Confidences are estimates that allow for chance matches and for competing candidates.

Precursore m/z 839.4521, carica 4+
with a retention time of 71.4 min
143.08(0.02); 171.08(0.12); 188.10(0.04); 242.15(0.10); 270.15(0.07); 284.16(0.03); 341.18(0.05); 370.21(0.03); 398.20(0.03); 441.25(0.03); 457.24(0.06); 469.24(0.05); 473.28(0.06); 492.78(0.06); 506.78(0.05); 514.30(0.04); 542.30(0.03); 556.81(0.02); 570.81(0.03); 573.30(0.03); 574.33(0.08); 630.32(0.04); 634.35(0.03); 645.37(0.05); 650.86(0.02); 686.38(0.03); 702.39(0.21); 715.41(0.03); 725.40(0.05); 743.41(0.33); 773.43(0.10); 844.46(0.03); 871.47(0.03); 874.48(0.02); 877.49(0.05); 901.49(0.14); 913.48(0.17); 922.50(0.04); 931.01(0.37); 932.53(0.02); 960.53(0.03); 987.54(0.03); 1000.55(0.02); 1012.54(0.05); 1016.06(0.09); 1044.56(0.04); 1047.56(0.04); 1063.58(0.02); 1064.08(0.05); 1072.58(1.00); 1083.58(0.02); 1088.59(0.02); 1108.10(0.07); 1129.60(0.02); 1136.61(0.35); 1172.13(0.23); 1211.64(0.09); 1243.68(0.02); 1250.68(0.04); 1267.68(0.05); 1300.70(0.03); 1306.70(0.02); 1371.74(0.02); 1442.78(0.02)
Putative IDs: no reliable match
Precursor neutral mass: 3353.779 Da

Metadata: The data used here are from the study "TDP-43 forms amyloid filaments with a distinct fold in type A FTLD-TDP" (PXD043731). organism=Homo sapiens. The study determines cryo-EM structures of assembled TDP-43 filaments from prefrontal cortex of individuals with type A FTLD-TDP. Mass spectrometry of the sarkosyl-insoluble, pronase-treated filament fraction was used to identify post-translational modifications of assembled TDP-43. The two runs are STAGE-tip fractions of chymotryptic digests; there is no control group. The sample was digested using chymotrypsin. Instrument: Orbitrap Eclipse, HCD.